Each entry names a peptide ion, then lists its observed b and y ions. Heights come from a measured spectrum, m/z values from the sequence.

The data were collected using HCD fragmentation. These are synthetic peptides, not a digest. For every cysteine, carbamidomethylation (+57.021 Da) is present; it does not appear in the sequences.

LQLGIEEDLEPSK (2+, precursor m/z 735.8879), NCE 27
147.113 2 y1
234.145 2 y2
242.150 100 b2
331.198 41 y3
355.234 18 b3
412.255 10 b4
460.240 7 y4
525.340 6 b5
530.264 1 y9 2+
573.324 6 y5
615.317 11 y11 2+
654.382 2 b6
679.346 6 y12 2+
688.351 6 y6
783.425 1 b7
817.394 13 y7
898.452 2 b8
946.436 40 y8
1011.536 2 b9
1059.520 10 y9
1116.542 57 y10
1140.578 5 b10
1229.626 79 y11

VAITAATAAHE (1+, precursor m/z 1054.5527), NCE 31
171.113 9 b2
285.119 100 y2
356.156 40 y3
385.245 10 b4
427.194 31 y4
456.282 20 b5
527.319 16 b6
528.241 43 y5
599.278 29 y6
628.366 9 b7
670.315 9 y7
699.404 17 b8
770.441 12 b9
771.363 22 y8
884.447 11 y9
907.500 27 b10

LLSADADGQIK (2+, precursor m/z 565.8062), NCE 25
147.113 2 y1
227.175 44 b2
260.197 2 y2
314.207 7 b3
445.277 5 y4
452.722 5 y9 2+
500.271 4 b5
509.264 6 y10 2+
560.304 5 y5
631.341 9 y6
746.368 19 y7
817.405 13 y8
904.437 100 y9
1017.521 5 y10

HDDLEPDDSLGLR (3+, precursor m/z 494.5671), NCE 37
175.119 57 y1
253.093 50 b2
288.203 8 y2
345.224 77 y3
368.120 100 b3
436.727 19 y8 2+
458.309 39 y4
481.204 79 b4
545.341 74 y5
610.247 79 b5
660.367 78 y6
775.394 77 y7
872.447 43 y8
937.353 2 b8

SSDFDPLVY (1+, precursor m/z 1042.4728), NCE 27
175.071 2 b2
281.150 18 y2
290.098 13 b3
394.234 2 y3
437.167 5 b4
491.286 83 y4
552.194 38 b5
649.246 8 b6
762.330 79 b7
861.399 100 b8

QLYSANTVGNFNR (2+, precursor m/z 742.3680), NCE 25
175.119 5 y1
242.150 51 b2
289.162 8 y2
405.213 30 b3
436.230 11 y3
492.245 5 b4
540.265 3 y10 2+
550.273 11 y4
563.282 5 b5
607.295 100 y5
621.797 16 y11 2+
677.325 3 b6
678.339 5 y12 2+
706.363 43 y6
807.411 35 y7
921.454 65 y8
992.491 38 y9
1079.523 70 y10
1242.586 86 y11
1355.670 3 y12

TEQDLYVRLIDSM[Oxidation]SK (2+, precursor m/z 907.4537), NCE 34
147.113 37 y1
231.098 41 b2
234.145 64 y2
359.156 13 b3
381.180 13 y3
468.212 53 y4
474.183 39 b4
583.239 22 y5
587.267 9 b5
670.866 14 y11 2+
728.379 4 y12 2+
750.330 7 b6
792.409 14 y13 2+
856.930 3 y14 2+
965.508 10 y8
1005.500 18 b8
1064.577 10 y9
1118.584 13 b9
1227.640 20 y10
1231.668 23 b10
1340.724 9 y11
1346.695 100 b11
1433.727 15 b12
1455.751 9 y12
1580.762 5 b13

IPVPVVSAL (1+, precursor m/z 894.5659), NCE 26
211.144 5 b2
310.213 8 b3
389.239 4 y4
407.265 4 b4
506.334 23 b5
585.361 100 y6
605.402 37 b6
684.429 6 y7
692.434 13 b7
763.471 22 b8
781.482 12 y8

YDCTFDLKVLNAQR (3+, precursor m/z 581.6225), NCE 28
175.119 3 y1
279.098 24 b2
303.178 2 y2
374.215 5 y3
414.756 7 y7 2+
439.128 9 b3
471.298 26 y8 2+
488.258 19 y4
528.812 11 y9 2+
540.176 2 b4
571.763 2 b9 2+
601.342 26 y5
602.346 35 y10 2+
652.870 39 y11 2+
700.410 30 y6
732.885 100 y12 2+
790.398 90 y13 2+
802.271 4 b6
828.505 9 y7
915.355 2 b7
941.589 5 y8
1056.616 4 y9
1142.519 2 b9
1203.684 2 y10

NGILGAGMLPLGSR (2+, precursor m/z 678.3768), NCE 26
172.072 22 b2
175.119 3 y1
285.156 87 b3
319.172 4 y3
398.240 13 b4
455.261 2 b5
526.298 6 b6
529.309 38 y5
536.303 11 y11 2+
621.355 1 y13 2+
642.393 18 y6
714.360 4 b8
773.434 12 y7
827.444 5 b9
830.455 54 y8
901.492 27 y9
958.514 100 y10
1071.598 95 y11

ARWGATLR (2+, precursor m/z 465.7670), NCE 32
175.119 77 y1
228.146 21 b2
288.203 6 y2
322.169 4 b6 2+
352.198 4 y6 2+
389.251 6 y3
414.225 3 b3
430.248 7 y7 2+
460.288 9 y4
471.246 3 b4
517.309 48 y5
542.283 12 b5
643.331 41 b6
703.389 100 y6
756.415 25 b7

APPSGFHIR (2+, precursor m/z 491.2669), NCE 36
169.097 14 b2
175.119 14 y1
288.203 3 y2
358.696 1 y6 2+
407.222 14 y7 2+
425.262 2 y3
455.748 15 y8 2+
572.330 3 y4
629.352 9 y5
716.384 20 y6
813.437 100 y7

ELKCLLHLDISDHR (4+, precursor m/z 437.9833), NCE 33
156.593 15 y2 2+
175.119 23 y1
214.106 4 y3 2+
243.134 3 b2
257.622 7 y4 2+
312.178 100 y2
314.164 8 y5 2+
331.502 8 y8 3+
369.196 2 y9 3+
371.678 3 y6 2+
427.205 18 y3
428.220 7 y7 2+
460.235 2 y11 3+
496.749 14 y8 2+
502.933 2 y12 3+
514.237 35 y4
525.605 1 b13 3+
531.260 2 b4
553.291 36 y9 2+
561.802 7 b9 2+
609.833 2 y10 2+
627.321 15 y5
644.344 3 b5
689.848 3 y11 2+
742.348 21 y6
855.432 9 y7
1105.575 1 y9

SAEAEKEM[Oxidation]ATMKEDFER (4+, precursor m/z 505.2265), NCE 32
159.076 100 b2
175.119 29 y1
226.119 3 y3 2+
288.119 11 b3
304.162 7 y2
359.156 2 b4
373.172 1 b7 2+
412.201 24 y6 2+
451.230 35 y3
468.204 1 y11 3+
477.721 13 y7 2+
510.902 19 y12 3+
528.245 11 y8 2+
532.732 1 b10 2+
553.917 9 y13 3+
563.763 13 y9 2+
566.257 43 y4
572.248 6 b15 3+
577.596 53 y14 3+
615.262 54 b16 3+
616.294 1 b6
620.610 43 y15 3+
637.281 10 y10 2+
644.289 13 y16 3+
695.299 78 y5
701.802 23 y11 2+
765.850 30 y12 2+
823.394 37 y6
830.371 14 y13 2+
865.890 5 y14 2+
954.435 16 y7
1055.483 6 y8
1126.520 4 y9